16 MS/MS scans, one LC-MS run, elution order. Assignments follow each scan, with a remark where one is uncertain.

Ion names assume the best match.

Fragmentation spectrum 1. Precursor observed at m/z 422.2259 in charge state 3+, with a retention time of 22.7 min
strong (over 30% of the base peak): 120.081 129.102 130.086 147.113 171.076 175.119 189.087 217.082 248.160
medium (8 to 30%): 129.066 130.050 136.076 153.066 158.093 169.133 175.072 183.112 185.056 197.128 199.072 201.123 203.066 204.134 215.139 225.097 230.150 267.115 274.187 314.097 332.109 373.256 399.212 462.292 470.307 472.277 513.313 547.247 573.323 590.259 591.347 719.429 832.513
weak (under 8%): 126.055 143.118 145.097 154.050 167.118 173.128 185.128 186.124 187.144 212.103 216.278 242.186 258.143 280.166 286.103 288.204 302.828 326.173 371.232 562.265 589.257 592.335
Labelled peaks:
y1 +K	147.113
y2 +T	248.160
y4 +TL	462.292
y6 +KE	719.429
y7 +I	832.513
b2 +TD	217.082
y1-H2O	129.102
y1-NH3	130.086
y2-H2O	230.150
y5-H2O	573.323
y8-H2O 2+	472.277
b2-H2O	199.072
b3-H2O	286.103
a2	189.087
internal-DSE-H2O	314.097
internal-DSE	332.109
Top hit: TDSEIKETLTK
Match probability: 99%
Alternatives: none found
Modified residues: none | Error: +0.0 ppm | Intensity explained: 40% | Order taken from the database: T1-D2, S3-E4, K6-E7, T8-L9

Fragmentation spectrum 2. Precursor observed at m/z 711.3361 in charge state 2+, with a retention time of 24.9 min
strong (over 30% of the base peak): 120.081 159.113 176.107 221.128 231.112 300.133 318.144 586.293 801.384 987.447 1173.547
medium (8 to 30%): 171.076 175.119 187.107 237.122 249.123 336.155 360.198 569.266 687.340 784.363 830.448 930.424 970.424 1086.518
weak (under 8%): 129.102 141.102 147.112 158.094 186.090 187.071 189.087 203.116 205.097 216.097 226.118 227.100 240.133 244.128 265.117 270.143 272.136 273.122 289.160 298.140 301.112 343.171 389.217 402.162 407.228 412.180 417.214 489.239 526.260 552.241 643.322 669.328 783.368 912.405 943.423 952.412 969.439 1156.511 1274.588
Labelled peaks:
y1 +R	175.119
y2 +N	289.160
y3 +A	360.198
y4 +E	489.239
y5 +P	586.293
y6 +T	687.340
y7 +N	801.384
y8 +E	930.424
y9 +G	987.447
y10 +V	1086.518
y11 +S	1173.547
y12 +T	1274.588
b2 +FT	249.123
b3 +S	336.155
y1-NH3	158.094
y2-NH3	272.136
y3-NH3	343.171
y5-NH3	569.266
y6-H2O	669.328
y7-H2O	783.368
y7-NH3	784.363
y9-H2O	969.439
y9-NH3	970.424
y11-NH3	1156.511
b2-H2O	231.112
b3-H2O	318.144
b4-H2O	417.214
a2	221.128
internal-SV-CO	159.113
internal-TS-H2O	171.076
internal-GE	187.071
internal-SV	187.107
internal-TS	189.087
internal-NT	216.097
internal-SVG-H2O	226.118
internal-PE	227.100
internal-SVG	244.128
internal-PEA	298.140
internal-GEN	301.112
internal-GENT	402.162
internal-PEAN	412.180
F immonium	120.081
Top hit: FTSVGENTPEANR
Match probability: 99%
Alternatives: none found
Modified residues: none | Error: -0.4 ppm | Intensity explained: 80% | Order taken from the database: none

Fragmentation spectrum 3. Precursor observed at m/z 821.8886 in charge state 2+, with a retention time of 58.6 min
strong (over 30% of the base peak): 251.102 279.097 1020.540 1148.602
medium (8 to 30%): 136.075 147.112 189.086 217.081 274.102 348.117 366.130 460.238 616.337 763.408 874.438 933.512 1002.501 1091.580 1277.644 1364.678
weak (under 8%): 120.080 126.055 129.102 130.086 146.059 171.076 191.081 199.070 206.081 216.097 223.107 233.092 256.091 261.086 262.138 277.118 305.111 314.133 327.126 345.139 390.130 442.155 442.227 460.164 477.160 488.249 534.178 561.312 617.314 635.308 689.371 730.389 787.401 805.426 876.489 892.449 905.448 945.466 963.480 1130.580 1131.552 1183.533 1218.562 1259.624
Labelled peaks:
y1 +K	147.112
y2 +D	262.138
y4 +PT	460.238
y5 +R	616.337
y6 +F	763.408
y7 +L	876.489
y8 +G	933.512
y9 +S	1020.540
y10 +A	1091.580
y11 +G	1148.602
y12 +E	1277.644
y13 +S	1364.678
b2 +DY	279.097
b3 +S	366.130
b11	1183.533
y1-H2O	129.102
y1-NH3	130.086
y4-H2O	442.227
y12-H2O	1259.624
b2-H2O	261.086
b3-H2O	348.117
b4-H2O	477.160
b5-H2O	534.178
a2	251.102
internal-SE-CO	189.086
internal-SE-H2O	199.070
internal-GAS	216.097
internal-SE	217.081
internal-SEG-H2O	256.091
internal-SEG	274.102
internal-PTD	314.133
internal-SEGA	345.139
F immonium	120.080
Y immonium	136.075
Top hit: DYSEGASGLFRPTDK
Match probability: 99%
Alternatives: none found
Modified residues: none | Error: -0.5 ppm | Intensity explained: 81% | Order taken from the database: D1-Y2, P12-T13

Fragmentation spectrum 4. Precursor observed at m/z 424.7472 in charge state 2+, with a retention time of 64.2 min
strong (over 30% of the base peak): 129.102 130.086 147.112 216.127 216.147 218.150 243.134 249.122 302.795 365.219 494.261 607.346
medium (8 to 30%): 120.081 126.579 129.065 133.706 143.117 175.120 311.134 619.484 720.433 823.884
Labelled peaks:
y1 +K	147.112
y2 +A	218.150
y3 +F	365.219
y4 +E	494.261
y5 +L	607.346
y6 +I	720.433
b2 +AG	129.065
y1-H2O	129.102
y1-NH3	130.086
internal-LE	243.134
F immonium	120.081
Top hit: AGILEFAK
Match probability: 99%
Alternatives: none found
Modified residues: none | Error: -0.6 ppm | Intensity explained: 66% | Order taken from the database: A1-G2

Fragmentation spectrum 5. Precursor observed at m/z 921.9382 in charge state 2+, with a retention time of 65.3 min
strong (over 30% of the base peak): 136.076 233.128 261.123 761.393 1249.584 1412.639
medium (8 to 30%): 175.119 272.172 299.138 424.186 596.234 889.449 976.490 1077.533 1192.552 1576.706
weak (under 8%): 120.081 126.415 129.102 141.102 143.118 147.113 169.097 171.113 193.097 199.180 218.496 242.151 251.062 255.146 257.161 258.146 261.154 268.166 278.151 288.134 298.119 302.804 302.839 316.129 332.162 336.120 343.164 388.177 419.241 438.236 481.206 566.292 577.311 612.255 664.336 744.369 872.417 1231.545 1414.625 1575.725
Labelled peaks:
y1 +R	175.119
y2 +P	272.172
y3 +F	419.241
y5 +GT	577.311
y6 +S	664.336
y7 +P	761.393
y8 +Q	889.449
y9 +S	976.490
y10 +T	1077.533
y11 +D	1192.552
y12 +G	1249.584
y13 +Y	1412.639
y14 +Y	1575.725
b2 +VA	171.113
b3 +P	268.166
y2-NH3	255.146
y7-NH3	744.369
a2	143.118
internal-AP-CO	141.102
internal-AP	169.097
internal-PY-CO	233.128
internal-PY	261.123
internal-APY	332.162
internal-YGD	336.120
internal-PSGT	343.164
internal-PYY	424.186
internal-PYYG	481.206
internal-PYYGD	596.234
F immonium	120.081
Y immonium	136.076
Top hit: VAPYYGDTSQPSGTFPR
Match probability: 99%
Alternatives: none found
Modified residues: none | Error: +1.9 ppm | Intensity explained: 82% | Order taken from the database: V1-A2, G13-T14

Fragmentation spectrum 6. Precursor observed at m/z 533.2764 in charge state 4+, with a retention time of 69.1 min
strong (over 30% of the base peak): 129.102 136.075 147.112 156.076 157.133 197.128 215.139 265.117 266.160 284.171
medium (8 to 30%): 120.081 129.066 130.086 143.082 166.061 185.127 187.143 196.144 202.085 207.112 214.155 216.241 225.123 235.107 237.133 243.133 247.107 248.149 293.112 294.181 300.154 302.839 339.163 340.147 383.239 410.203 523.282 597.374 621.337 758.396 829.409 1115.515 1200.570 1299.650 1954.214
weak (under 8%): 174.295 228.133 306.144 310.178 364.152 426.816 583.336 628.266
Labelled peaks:
y1 +K	147.112
y2 +H	284.171
y3 +V	383.239
y5 +TL	597.374
b2 +AA	143.082
y1-H2O	129.102
y1-NH3	130.086
y2-H2O	266.160
b8-H2O	829.409
internal-AID	300.154
internal-EYA	364.152
Y immonium	136.075
Top hit: AAIEYAIDNDRDSVTLVHK
Match probability: 90%
Alternatives: none found
Modified residues: none | Error: +0.6 ppm | Intensity explained: 38% | Order taken from the database: I3-V14, T15-L16

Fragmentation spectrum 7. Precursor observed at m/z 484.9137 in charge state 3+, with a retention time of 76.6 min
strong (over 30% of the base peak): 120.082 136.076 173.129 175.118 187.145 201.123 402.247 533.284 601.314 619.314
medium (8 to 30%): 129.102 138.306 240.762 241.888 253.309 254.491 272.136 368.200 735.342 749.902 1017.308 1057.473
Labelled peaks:
y1 +R	175.118
y3 +IN	402.247
y4 +M	533.284
y6 +SD	735.342
b5	619.314
y2-NH3	272.136
a2	201.123
F immonium	120.082
Top hit: LDRFSVSDMINR
Match probability: 90%
Alternatives: none found
Modified residues: none | Error: +0.1 ppm | Intensity explained: 40% | Order taken from the database: L1-S5, S7-D8, I10-N11

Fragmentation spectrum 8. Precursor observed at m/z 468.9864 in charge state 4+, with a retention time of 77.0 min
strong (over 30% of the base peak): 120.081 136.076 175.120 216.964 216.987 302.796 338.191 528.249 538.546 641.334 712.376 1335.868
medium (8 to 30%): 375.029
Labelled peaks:
y1 +R	175.120
y4 +THD	528.249
y5 +I	641.334
y6 +A	712.376
F immonium	120.081
Y immonium	136.076
Top hit: FLHDYEGTVVAITHDR
Match probability: 90%
Alternatives: none found
Modified residues: none | Error: -0.1 ppm | Intensity explained: 49% | Order taken from the database: F1-V10, T13-D15

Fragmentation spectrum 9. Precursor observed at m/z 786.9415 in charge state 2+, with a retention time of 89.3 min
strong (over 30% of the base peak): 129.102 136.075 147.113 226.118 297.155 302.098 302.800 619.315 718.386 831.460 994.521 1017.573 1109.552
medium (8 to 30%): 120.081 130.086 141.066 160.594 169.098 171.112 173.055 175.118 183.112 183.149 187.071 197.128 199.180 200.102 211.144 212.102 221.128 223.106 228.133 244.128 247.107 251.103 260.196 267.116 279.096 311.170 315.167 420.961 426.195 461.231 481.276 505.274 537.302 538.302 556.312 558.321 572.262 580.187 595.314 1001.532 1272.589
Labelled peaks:
y1 +K	147.113
y2 +I	260.196
y4 +NY	537.302
y9	1017.573
b2 +DK	244.128
b3 +A	315.167
b5 +QL	556.312
y1-H2O	129.102
y1-NH3	130.086
b2-H2O	226.118
b3-H2O	297.155
b4-NH3	426.195
b5-H2O	538.302
internal-PQAAL	481.276
Y immonium	136.075
Top hit: DKAQLPQAALNYIK
Match probability: 90%
Alternatives: none found
Modified residues: none | Error: +0.8 ppm | Intensity explained: 36% | Order taken from the database: D1-K2, Q4-L5, P6-L10, N11-Y12

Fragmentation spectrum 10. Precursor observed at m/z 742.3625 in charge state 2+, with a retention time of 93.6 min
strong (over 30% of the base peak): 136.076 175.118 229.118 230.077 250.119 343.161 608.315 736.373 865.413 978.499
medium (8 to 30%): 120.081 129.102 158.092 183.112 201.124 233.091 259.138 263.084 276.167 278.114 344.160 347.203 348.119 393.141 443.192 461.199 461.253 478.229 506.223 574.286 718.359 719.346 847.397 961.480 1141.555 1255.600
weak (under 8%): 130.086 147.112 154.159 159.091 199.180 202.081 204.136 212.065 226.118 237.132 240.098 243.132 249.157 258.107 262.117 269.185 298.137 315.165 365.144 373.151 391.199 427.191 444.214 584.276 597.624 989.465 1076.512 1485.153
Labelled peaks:
y1 +R	175.118
y2 +T	276.167
y3 +A	347.203
y5 +FN	608.315
y6 +Q	736.373
y7 +E	865.413
y8 +L	978.499
y9 +Y	1141.555
y10 +N	1255.600
b2 +LD	229.118
b3 +N	343.161
b4 +Y	506.223
y1-NH3	158.092
y2-NH3	259.138
y6-H2O	718.359
y6-NH3	719.346
y7-H2O	847.397
y8-NH3	961.480
a2	201.124
a3	315.165
a4	478.229
internal-DN-CO	202.081
internal-DN	230.077
internal-EQ-H2O	240.098
internal-LE	243.132
internal-NY-CO	250.119
internal-EQ	258.107
internal-FN	262.117
internal-NY	278.114
internal-NYL	391.199
internal-DNY	393.141
F immonium	120.081
Y immonium	136.076
Top hit: LDNYLEQFNATR
Match probability: 99%
Alternatives: none found
Modified residues: none | Error: +0.1 ppm | Intensity explained: 76% | Order taken from the database: L1-D2, F8-N9

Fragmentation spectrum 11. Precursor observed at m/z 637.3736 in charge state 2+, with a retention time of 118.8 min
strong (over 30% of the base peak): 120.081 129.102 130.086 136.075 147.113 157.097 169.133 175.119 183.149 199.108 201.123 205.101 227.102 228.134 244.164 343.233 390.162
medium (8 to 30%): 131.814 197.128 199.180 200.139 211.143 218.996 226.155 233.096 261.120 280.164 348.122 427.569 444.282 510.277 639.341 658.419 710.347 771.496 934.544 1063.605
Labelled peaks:
y1 +K	147.113
y3 +PV	343.233
y4 +T	444.282
y6 +TL	658.419
y7 +L	771.496
y8 +Y	934.544
y9 +E	1063.605
b2 +LP	211.143
y1-H2O	129.102
y1-NH3	130.086
a2	183.149
Y immonium	136.075
Top hit: LPEYLTLTPVK
Match probability: 99%
Alternatives: none found
Modified residues: none | Error: -0.2 ppm | Intensity explained: 36% | Order taken from the database: L1-P2, T6-L7, P9-V10

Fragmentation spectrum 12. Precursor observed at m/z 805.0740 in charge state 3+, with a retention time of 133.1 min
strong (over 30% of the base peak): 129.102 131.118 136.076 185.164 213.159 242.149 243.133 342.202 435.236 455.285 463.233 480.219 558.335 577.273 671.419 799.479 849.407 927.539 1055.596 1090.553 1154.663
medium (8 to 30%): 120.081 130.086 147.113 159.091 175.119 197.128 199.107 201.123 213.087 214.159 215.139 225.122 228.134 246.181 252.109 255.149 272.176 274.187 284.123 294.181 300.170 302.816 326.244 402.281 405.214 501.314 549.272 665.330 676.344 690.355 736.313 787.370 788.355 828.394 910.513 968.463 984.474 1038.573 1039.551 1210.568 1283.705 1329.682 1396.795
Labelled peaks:
y1 +K	147.113
y2 +F	294.181
y5 +NEQ	665.330
y6 +Y	828.394
y8 +GV	984.474
y10 +PE	1210.568
b2 +IQ	242.149
b9	1090.553
y1-H2O	129.102
y1-NH3	130.086
y3-NH3	405.214
b2-NH3	225.122
a2	214.159
F immonium	120.081
Y immonium	136.076
Top hit: IQLYVSRDDLPEGVYNEQFK
Match probability: 90%
Alternatives: none found
Modified residues: none | Error: +1.7 ppm | Intensity explained: 21% | Order taken from the database: I1-Q2, L3-D9, P11-E12, G13-V14, N16-Q18
Another precursor seems to contribute: LVLEVQQQLGGGIVR (2+, m/z 804.97): y1 175.119, b2 213.159, y2 274.187, b3 326.244, b4 455.285, y5 501.314, y6 558.335, y7 671.419, y8 799.479, y9 927.539, y10 1055.596, y11 1154.663, y12 1283.705, y13 1396.795

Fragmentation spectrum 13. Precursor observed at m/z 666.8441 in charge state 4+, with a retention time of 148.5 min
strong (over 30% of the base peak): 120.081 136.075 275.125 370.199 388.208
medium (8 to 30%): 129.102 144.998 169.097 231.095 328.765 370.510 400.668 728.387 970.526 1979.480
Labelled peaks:
y8	970.526
b2 +HH	275.125
b3 +I	388.208
b7	728.387
y1-H2O	129.102
b3-H2O	370.199
internal-AP	169.097
internal-TE	231.095
F immonium	120.081
Y immonium	136.075
Top hit: HHIPTAAYQNFTEIAPALEYLHK
Match probability: 60%
Alternatives: none found

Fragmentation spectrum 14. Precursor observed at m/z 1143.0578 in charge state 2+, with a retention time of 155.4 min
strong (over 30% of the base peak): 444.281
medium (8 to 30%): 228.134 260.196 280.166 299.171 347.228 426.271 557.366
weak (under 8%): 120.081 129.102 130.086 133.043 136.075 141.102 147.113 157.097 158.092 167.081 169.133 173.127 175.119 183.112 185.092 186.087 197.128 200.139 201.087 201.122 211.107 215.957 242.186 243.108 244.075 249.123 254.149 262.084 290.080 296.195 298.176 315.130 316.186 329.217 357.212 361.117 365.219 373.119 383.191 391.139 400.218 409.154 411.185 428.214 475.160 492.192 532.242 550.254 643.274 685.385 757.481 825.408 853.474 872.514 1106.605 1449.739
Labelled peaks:
y1 +K	147.113
y2 +L	260.196
y3 +S	347.228
y4 +P	444.281
y5 +I	557.366
y7 +SL	757.481
y8 +D	872.514
y10 +SF	1106.605
b2 +IN	228.134
b3 +A	299.171
b4 +E	428.214
y1-H2O	129.102
y1-NH3	130.086
y2-H2O	242.186
y3-H2O	329.217
y4-H2O	426.271
b2-NH3	211.107
b4-NH3	411.185
a2	200.139
a4	400.218
internal-PS-CO	157.097
internal-NA-CO	158.092
internal-PS-H2O	167.081
internal-SL-CO	173.127
internal-SL-H2O	183.112
internal-PS	185.092
internal-NA	186.087
internal-AE	201.087
internal-SL	201.122
internal-NQ	243.108
internal-C(cam)T-H2O	244.075
internal-TF	249.123
internal-C(cam)T	262.084
internal-IPS-H2O	280.166
internal-EC(cam)	290.080
internal-IPS	298.176
internal-NAE	315.130
internal-AEC(cam)	361.117
internal-C(cam)TF	409.154
internal-NAEC(cam)	475.160
F immonium	120.081
C(cam) immonium	133.043
Top hit: INAEC(cam)TFTNQSFDSLIPSLK
Match probability: 99%
Alternatives: none found
Modified residues: carbamidomethylation on C5 | Error: -1.5 ppm | Intensity explained: 83% | Order taken from the database: I1-N2, C5-Q10, S11-F12, S14-L15

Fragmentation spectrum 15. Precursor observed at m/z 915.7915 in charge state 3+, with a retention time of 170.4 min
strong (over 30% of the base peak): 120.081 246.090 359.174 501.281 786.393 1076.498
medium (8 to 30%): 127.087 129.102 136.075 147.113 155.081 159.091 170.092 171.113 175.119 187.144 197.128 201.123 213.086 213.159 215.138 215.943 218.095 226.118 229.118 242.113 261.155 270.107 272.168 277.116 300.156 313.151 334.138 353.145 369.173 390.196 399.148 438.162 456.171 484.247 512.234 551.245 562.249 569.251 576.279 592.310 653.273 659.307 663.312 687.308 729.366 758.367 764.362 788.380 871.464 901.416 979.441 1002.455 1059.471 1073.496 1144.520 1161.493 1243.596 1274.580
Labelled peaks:
y1 +K	147.113
y2 +N	261.155
y3 +E	390.196
y4 +W	576.279
y5 +S	663.312
y6 +T	764.362
y9 +GSA	979.441
y10 +P	1076.498
b2 +DL	229.118
b5 +FEG	562.249
y1-H2O	129.102
y10-NH3	1059.471
b7-H2O	758.367
b8-H2O	871.464
a2	201.123
internal-PGS	242.113
internal-GPD	270.107
internal-EGI	300.156
internal-PGSA	313.151
internal-FEG	334.138
internal-VGPD	369.173
internal-PDGE	399.148
internal-PDGEI	512.234
F immonium	120.081
W immonium	159.091
Top hit: DLFEGITIVGPDGEILPGSATSWENK
Match probability: 90%
Alternatives: none found
Modified residues: none | Error: -0.7 ppm | Intensity explained: 37% | Order taken from the database: D1-L2, F3-G5, I6-L16, G18-A20

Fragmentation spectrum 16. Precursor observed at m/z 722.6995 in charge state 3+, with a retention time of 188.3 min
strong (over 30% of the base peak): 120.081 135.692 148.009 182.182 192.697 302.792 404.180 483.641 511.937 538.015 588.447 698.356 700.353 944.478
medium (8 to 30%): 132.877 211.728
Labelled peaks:
y6	698.356
b6	700.353
b8 +PF	944.478
F immonium	120.081
Top hit: VDTRLDPFVFMFGVGYRF
Match probability: 60%
Alternatives: none found

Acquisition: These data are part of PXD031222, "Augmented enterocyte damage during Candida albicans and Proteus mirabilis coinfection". Species in the dataset: Candida albicans and Proteus mirabilis HI4320. Conditions of this sample: strain: HI4320; medium: KBM cell culture medium; treatment: none (unconditioned medium); time: 5 h. Enzyme used for proteolysis: trypsin. The experiment used Q Exactive HF as its mass spectrometer.